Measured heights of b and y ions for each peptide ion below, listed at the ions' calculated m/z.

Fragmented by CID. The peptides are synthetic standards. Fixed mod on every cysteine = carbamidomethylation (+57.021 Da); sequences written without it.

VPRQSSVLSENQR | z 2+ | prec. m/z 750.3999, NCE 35
[
1325.681 24 "b12"
1197.622 15 "b11"
1147.570 62 "y10"
1083.579 66 "b10"
1019.512 29 "y9"
954.537 15 "b9"
932.480 24 "y8"
867.505 48 "b8"
845.448 16 "y7"
754.421 11 "b7"
746.379 7 "y6"
700.866 52 "y12(2+)"
663.344 10 "b12(2+)"
655.352 17 "b6"
652.339 100 "y11(2+)"
633.295 33 "y5"
599.315 7 "b11(2+)"
574.289 2 "y10(2+)"
568.320 8 "b5"
546.263 14 "y4"
510.259 2 "y9(2+)"
481.288 9 "b4"
434.256 5 "b8(2+)"
423.227 1 "y7(2+)"
417.220 46 "y3"
377.714 1 "b7(2+)"
353.230 16 "b3"
328.180 1 "b6(2+)"
303.178 6 "y2"
]

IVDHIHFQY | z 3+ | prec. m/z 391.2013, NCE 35
[
862.457 2 "b7"
844.410 1 "y6"
715.389 1 "b6"
707.351 1 "y5"
594.267 1 "y4"
578.330 2 "b5"
529.756 16 "y8(2+)"
495.761 100 "b8(2+)"
480.222 19 "y7(2+)"
465.246 1 "b4"
457.208 1 "y3"
431.732 7 "b7(2+)"
422.709 1 "y6(2+)"
358.198 9 "b6(2+)"
328.187 1 "b3"
310.140 1 "y2"
233.126 1 "b4(2+)"
213.160 5 "b2"
182.081 19 "y1"
]

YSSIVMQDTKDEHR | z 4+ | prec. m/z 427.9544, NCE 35
[
1153.556 1 "b10"
924.413 1 "b8"
900.417 1 "y7"
809.386 1 "b7"
785.390 1 "y6"
773.370 2 "y13(2+)"
699.316 5 "b12(2+)"
686.338 19 "y11(2+)"
684.342 2 "y5"
681.328 5 "b6"
634.795 20 "b11(2+)"
629.796 89 "y10(2+)"
580.262 100 "y9(2+)"
577.282 7 "b10(2+)"
556.247 6 "y4"
550.287 27 "b5"
514.741 59 "y8(2+)"
512.233 17 "b13(3+)"
486.905 94 "y12(3+)"
457.894 25 "y11(3+)"
451.219 70 "b4"
450.712 70 "y7(2+)"
441.220 5 "y3"
420.200 44 "y10(3+)"
393.199 28 "y6(2+)"
387.177 69 "y9(3+)"
343.497 30 "y8(3+)"
342.675 4 "y5(2+)"
338.135 6 "b3"
312.178 24 "y2"
278.627 1 "y4(2+)"
262.468 5 "y6(3+)"
251.103 23 "b2"
228.786 4 "y5(3+)"
221.114 12 "y3(2+)"
186.087 1 "y4(3+)"
175.119 10 "y1"
156.593 3 "y2(2+)"
]

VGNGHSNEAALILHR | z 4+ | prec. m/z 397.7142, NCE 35
[
1050.496 1 "b11"
937.412 2 "b10"
866.375 1 "b9"
795.338 1 "b8"
722.467 1 "y6"
659.355 1 "y12(2+)"
651.430 1 "y5"
582.294 1 "b12(2+)"
562.315 3 "y10(2+)"
538.346 6 "y4"
525.752 7 "b11(2+)"
518.799 1 "y9(2+)"
496.927 100 "y14(3+)"
477.920 35 "y13(3+)"
471.913 4 "b14(3+)"
469.210 6 "b10(2+)"
465.220 1 "b5"
461.777 2 "y8(2+)"
439.906 5 "y12(3+)"
433.691 1 "b9(2+)"
425.262 14 "y3"
420.898 2 "y11(3+)"
375.212 2 "y10(3+)"
361.737 3 "y6(2+)"
333.651 1 "b7(2+)"
328.162 1 "b4"
326.219 3 "y5(2+)"
312.178 6 "y2"
308.187 1 "y8(3+)"
276.630 1 "b6(2+)"
271.140 1 "b3"
269.677 3 "y4(2+)"
265.173 1 "y7(3+)"
241.494 1 "y6(3+)"
233.114 1 "b5(2+)"
213.135 2 "y3(2+)"
175.119 1 "y1"
157.097 3 "b2"
]

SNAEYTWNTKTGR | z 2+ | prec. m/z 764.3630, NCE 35
[
1440.687 1 "y12"
1353.607 2 "b12"
1326.644 8 "y11"
1296.585 7 "b11"
1255.607 19 "y10"
1195.538 4 "b10"
1126.564 68 "y9"
1067.443 4 "b9"
966.395 2 "b8"
963.501 100 "y8"
862.453 75 "y7"
852.352 3 "b7"
720.847 12 "y12(2+)"
677.307 15 "b12(2+)"
676.374 53 "y6"
666.273 8 "b6"
663.826 49 "y11(2+)"
628.307 15 "y10(2+)"
598.273 1 "b10(2+)"
565.225 8 "b5"
563.786 22 "y9(2+)"
562.331 27 "y5"
482.254 3 "y8(2+)"
461.283 17 "y4"
431.730 5 "y7(2+)"
402.162 14 "b4"
333.188 21 "y3"
273.119 11 "b3"
232.140 5 "y2"
]

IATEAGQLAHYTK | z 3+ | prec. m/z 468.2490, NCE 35
[
1155.579 1 "b11"
1117.564 1 "y10"
992.516 1 "b10"
988.521 1 "y9"
917.484 1 "y8"
860.462 1 "y7"
855.457 1 "b9"
784.420 1 "b8"
732.404 1 "y6"
671.336 1 "b7"
645.328 26 "y12(2+)"
628.817 1 "b12(2+)"
619.320 1 "y5"
609.809 100 "y11(2+)"
578.293 1 "b11(2+)"
559.285 9 "y10(2+)"
548.283 1 "y4"
543.277 1 "b6"
494.764 5 "y9(2+)"
486.256 1 "b5"
459.246 3 "y8(2+)"
430.735 1 "y7(2+)"
415.219 1 "b4"
411.224 1 "y3"
366.706 1 "y6(2+)"
310.164 1 "y5(2+)"
286.176 1 "b3"
274.645 1 "y4(2+)"
248.160 1 "y2"
185.128 7 "b2"
147.113 1 "y1"
]

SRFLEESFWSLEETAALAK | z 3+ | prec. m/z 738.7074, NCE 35
[
1710.822 1 "y15"
1640.759 1 "b13"
1382.674 4 "b11"
1365.705 1 "y12"
1269.590 5 "b10"
1218.636 12 "y11"
1182.558 13 "b9"
1064.042 1 "y18(2+)"
1032.557 37 "y10"
996.479 28 "b8"
945.525 26 "y9"
912.457 4 "y16(2+)"
906.926 42 "b15(2+)"
871.407 36 "b14(2+)"
849.410 11 "b7"
832.441 100 "y8"
820.883 34 "b13(2+)"
791.393 2 "y14(2+)"
762.378 10 "b6"
726.872 29 "y13(2+)"
703.398 64 "y7"
691.841 24 "b11(2+)"
683.356 64 "y12(2+)"
635.299 32 "b10(2+)"
633.336 8 "b5"
609.822 34 "y11(2+)"
591.783 30 "b9(2+)"
574.356 35 "y6"
516.782 7 "y10(2+)"
504.293 2 "b4"
498.743 5 "b8(2+)"
473.308 46 "y5"
473.266 46 "y9(2+)"
425.209 3 "b7(2+)"
416.724 2 "y8(2+)"
402.271 41 "y4"
391.209 2 "b3"
381.693 1 "b6(2+)"
352.203 1 "y7(2+)"
331.234 16 "y3"
317.171 1 "b5(2+)"
244.140 2 "b2"
237.158 1 "y5(2+)"
218.150 7 "y2"
]

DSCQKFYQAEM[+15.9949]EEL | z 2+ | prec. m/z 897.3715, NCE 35
[
1662.641 1 "b13"
1533.599 9 "b12"
1431.646 3 "y11"
1404.556 20 "b11"
1303.588 9 "y10"
1257.521 59 "b10"
1175.493 19 "y9"
1128.478 55 "b9"
1057.441 88 "b8"
1028.424 33 "y8"
929.382 72 "b7"
865.361 80 "y7"
839.858 32 "y13(2+)"
831.824 100 "b13(2+)"
796.342 15 "y12(2+)"
767.303 43 "b12(2+)"
766.319 39 "b6"
737.302 38 "y6"
716.327 4 "y11(2+)"
702.782 6 "b11(2+)"
666.265 19 "y5"
652.297 1 "y10(2+)"
629.264 2 "b10(2+)"
619.250 10 "b5"
537.222 25 "y4"
529.224 1 "b8(2+)"
491.155 10 "b4"
465.195 1 "b7(2+)"
390.187 4 "y3"
363.097 2 "b3"
261.145 1 "y2"
]

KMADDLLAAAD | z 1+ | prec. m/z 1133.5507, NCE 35
[
1005.456 1 "y10"
1000.513 100 "b10"
929.476 87 "b9"
874.415 1 "y9"
858.439 55 "b8"
803.378 1 "y8"
787.402 32 "b7"
688.351 1 "y7"
674.318 9 "b6"
573.324 1 "y6"
561.234 9 "b5"
460.240 1 "y5"
446.207 5 "b4"
347.156 1 "y4"
331.180 1 "b3"
]

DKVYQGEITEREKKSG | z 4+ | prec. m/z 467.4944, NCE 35
[
1163.558 1 "b10"
1047.579 1 "y9"
1034.515 1 "b9"
934.495 2 "y8"
933.468 1 "b8"
896.465 1 "b15(2+)"
876.468 1 "y15(2+)"
852.949 1 "b14(2+)"
833.448 1 "y7"
820.384 32 "b7"
812.420 1 "y14(2+)"
762.886 3 "y13(2+)"
724.854 2 "b12(2+)"
704.405 7 "y6"
691.341 20 "b6"
681.355 34 "y12(2+)"
660.333 1 "b11(2+)"
634.320 25 "b5"
597.979 4 "b15(3+)"
588.815 100 "y10(2+)"
584.648 10 "y15(3+)"
548.304 4 "y5"
517.761 5 "b9(2+)"
506.261 68 "b4"
454.572 70 "y12(3+)"
440.558 11 "b11(3+)"
419.261 16 "y4"
410.695 23 "b7(2+)"
392.879 11 "y10(3+)"
343.198 38 "b3"
317.663 2 "b5(2+)"
291.166 14 "y3"
278.487 1 "y7(3+)"
274.656 2 "y5(2+)"
253.634 1 "b4(2+)"
244.129 25 "b2"
235.473 15 "y6(3+)"
210.134 3 "y4(2+)"
183.439 1 "y5(3+)"
172.102 1 "b3(2+)"
163.071 2 "y2"
146.087 1 "y3(2+)"
140.425 1 "y4(3+)"
]

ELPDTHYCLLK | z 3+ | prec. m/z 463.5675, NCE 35
[
1016.414 1 "b8"
934.482 1 "y7"
833.434 1 "y6"
696.375 1 "y5"
693.320 1 "b6"
630.326 1 "y10(2+)"
573.784 100 "y9(2+)"
565.253 2 "b9(2+)"
556.261 1 "b5"
533.312 1 "y4"
525.258 26 "y8(2+)"
508.711 1 "b8(2+)"
467.744 3 "y7(2+)"
455.214 3 "b4"
417.221 2 "y6(2+)"
373.281 1 "y3"
348.691 1 "y5(2+)"
347.164 1 "b6(2+)"
340.187 1 "b3"
267.159 1 "y4(2+)"
260.197 1 "y2"
243.134 2 "b2"
187.144 1 "y3(2+)"
147.113 1 "y1"
130.602 1 "y2(2+)"
]

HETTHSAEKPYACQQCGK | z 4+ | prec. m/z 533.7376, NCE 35
[
1239.561 1 "y10"
1111.466 8 "y9"
1014.413 3 "y8"
993.415 1 "b17(2+)"
933.417 1 "y16(2+)"
893.375 51 "b8"
884.889 4 "b15(2+)"
851.350 8 "y7"
832.369 2 "y14(2+)"
820.860 4 "b14(2+)"
780.313 19 "y6"
764.332 100 "b7"
763.840 100 "y13(2+)"
756.830 5 "b13(2+)"
720.324 38 "y12(2+)"
693.295 8 "b6"
684.805 11 "y11(2+)"
676.815 16 "b12(2+)"
665.628 31 "y17(3+)"
643.605 5 "b16(3+)"
641.297 7 "b11(2+)"
622.614 14 "y16(3+)"
620.284 29 "y10(2+)"
620.282 29 "y5"
606.263 8 "b5"
590.262 20 "b15(3+)"
559.765 4 "b10(2+)"
556.237 14 "y9(2+)"
555.249 14 "y14(3+)"
547.576 46 "b14(3+)"
511.239 26 "b9(2+)"
509.562 17 "y13(3+)"
507.710 33 "y8(2+)"
504.889 26 "b13(3+)"
492.223 18 "y4"
480.552 21 "y12(3+)"
469.204 18 "b4"
456.873 18 "y11(3+)"
451.546 33 "b12(3+)"
447.191 31 "b8(2+)"
427.867 11 "b11(3+)"
426.179 12 "y7(2+)"
390.660 11 "y6(2+)"
382.670 7 "b7(2+)"
373.512 8 "b10(3+)"
368.156 5 "b3"
364.165 10 "y3"
347.151 20 "b6(2+)"
341.161 3 "b9(3+)"
310.645 2 "y5(2+)"
303.635 20 "b5(2+)"
298.463 3 "b8(3+)"
267.109 11 "b2"
255.449 2 "b7(3+)"
235.106 2 "b4(2+)"
204.134 5 "y2"
202.759 2 "b5(3+)"
]